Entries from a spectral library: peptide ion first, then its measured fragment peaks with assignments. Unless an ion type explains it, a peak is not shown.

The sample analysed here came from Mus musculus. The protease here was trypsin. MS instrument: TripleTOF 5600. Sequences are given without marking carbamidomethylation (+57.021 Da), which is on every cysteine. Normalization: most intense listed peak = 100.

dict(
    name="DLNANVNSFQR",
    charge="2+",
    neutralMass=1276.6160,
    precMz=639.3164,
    ms2=[(201.122,26,"a2"),(325.146,7,"b3-H2O"),(326.137,6,"b3-NH3"),(343.160,29,"b3"),(414.200,20,"b4"),(450.245,9,"y3"),(511.217,13,"b5-NH3"),(528.240,16,"b5"),(537.286,27,"y4"),(610.279,11,"b6-NH3"),(627.314,37,"b6"),(634.287,15,"y5-NH3"),(651.319,97,"y5"),(750.388,84,"y6"),(847.404,9,"y7-NH3"),(864.433,100,"y7"),(918.431,9,"y8-NH3"),(935.468,65,"y8"),(1049.520,50,"y9")]
)
P(correct): 99%